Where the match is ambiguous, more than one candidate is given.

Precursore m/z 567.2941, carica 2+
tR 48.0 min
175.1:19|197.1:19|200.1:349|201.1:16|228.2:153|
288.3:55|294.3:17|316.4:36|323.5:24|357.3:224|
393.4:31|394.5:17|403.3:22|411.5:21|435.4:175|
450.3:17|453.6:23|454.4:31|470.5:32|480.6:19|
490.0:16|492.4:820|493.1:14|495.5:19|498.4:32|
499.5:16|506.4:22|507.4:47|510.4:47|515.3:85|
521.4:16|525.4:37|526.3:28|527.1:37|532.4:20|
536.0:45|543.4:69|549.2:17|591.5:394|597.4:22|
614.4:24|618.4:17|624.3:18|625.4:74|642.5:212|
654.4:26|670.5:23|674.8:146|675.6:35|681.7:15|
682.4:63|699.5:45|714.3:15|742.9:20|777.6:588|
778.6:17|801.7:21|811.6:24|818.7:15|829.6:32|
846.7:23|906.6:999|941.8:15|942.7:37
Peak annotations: {"y7": 906.6, "y4": 492.4, "y6": 777.6, "y5": 591.5, "a2": 200.1, "b3": 357.3, "b5": 642.5, "y3": 435.4, "b2": 228.2, "a4": 515.3, "b4": 543.4, "y2": 288.3, "y8^2+": 510.4, "b6": 699.5, "b4-18": 525.4, "b7": 846.7, "y6 M+1": 778.6}
Proposed peptide: [Carbamidomethyl]-GLEWVGFIR, 75%
Observed mass: 1132.574 Da

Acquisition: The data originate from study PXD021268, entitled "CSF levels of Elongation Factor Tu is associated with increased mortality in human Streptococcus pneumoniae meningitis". Sample: Homo sapiens. Peptides were produced with trypsin as the protease. Tandem mass spectra were obtained on LTQ Orbitrap by means of CID fragmentation. Fragment m/z values are accurate only to about 0.5.